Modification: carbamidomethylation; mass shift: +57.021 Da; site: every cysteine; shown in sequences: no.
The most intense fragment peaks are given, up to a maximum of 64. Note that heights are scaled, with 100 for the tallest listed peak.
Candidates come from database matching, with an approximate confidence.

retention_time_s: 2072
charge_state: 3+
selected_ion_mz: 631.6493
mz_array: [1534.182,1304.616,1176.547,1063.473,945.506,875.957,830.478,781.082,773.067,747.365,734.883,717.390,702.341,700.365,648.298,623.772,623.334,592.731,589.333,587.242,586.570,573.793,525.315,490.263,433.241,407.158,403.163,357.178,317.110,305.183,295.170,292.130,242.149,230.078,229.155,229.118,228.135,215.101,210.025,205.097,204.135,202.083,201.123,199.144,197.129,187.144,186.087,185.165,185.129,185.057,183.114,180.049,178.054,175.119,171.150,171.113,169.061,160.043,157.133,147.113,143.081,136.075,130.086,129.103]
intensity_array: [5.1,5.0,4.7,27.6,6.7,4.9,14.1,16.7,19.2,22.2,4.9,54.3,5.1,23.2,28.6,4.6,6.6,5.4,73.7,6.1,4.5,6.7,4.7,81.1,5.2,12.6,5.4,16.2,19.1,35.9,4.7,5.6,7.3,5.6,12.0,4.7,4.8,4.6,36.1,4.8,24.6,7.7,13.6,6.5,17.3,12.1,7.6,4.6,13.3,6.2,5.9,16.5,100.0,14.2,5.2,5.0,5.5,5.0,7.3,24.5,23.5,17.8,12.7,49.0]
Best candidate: AAVDSGFVSNDLQVGQTGK
Conf.: firm
PTMs: none; Chemical formula: C80H129N23O30; Calculated mass: 1891.9276 Da; Mass error: -0.8 ppm; Matched intensity: 64%; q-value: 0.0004; From protein: Electron transfer flavoprotein subunit alpha, mitochondrial (etfa, Q54FD7); Residues: 271-289; Species: Dictyostelium discoideum; Order taken from the database: S5-F7, S9-N10
Labelled peaks: 129.10 is y1-H2O | 130.09 is y1-NH3 | 143.08 is b2 | 147.11 is y1 | 171.11 is int. AV | 186.09 is int. GQ | 201.12 is int. DL-CO | 202.08 is int. SN | 204.14 is y2 | 205.10 is int. GF | 215.10 is int. VD | 228.14 is int. QV | 229.12 is int. DL | 230.08 is int. ND | 242.15 is b3 | 292.13 is int. SGF | 295.17 is y6++ | 305.18 is y3 | 317.11 is int. SND | 357.18 is b4 | 407.16 is int. DSGF | 433.24 is y4 | 490.26 is y5 | 573.79 is y11++ | 589.33 is y6 | 623.33 is y12++ | 648.30 is b7 | 700.37 is y7-NH3 | 717.39 is y7 | 747.37 is b8 | 830.48 is y8 | 945.51 is y9 | 1063.47 is b11 | 1176.55 is b12 | 1304.62 is b13

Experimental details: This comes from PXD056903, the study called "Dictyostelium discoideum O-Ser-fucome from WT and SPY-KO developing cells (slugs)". In terms of species, the sample is from Dictyostelium discoideum. Experimental condition: strain: AX3; genotype: wild type; treatment: immunoprecipitation with anti-O-Ser-fucose antibody; extract: anti-FOS immunoprecipitate. Digestion was done with trypsin. Acquisition: HCD on Q Exactive Plus.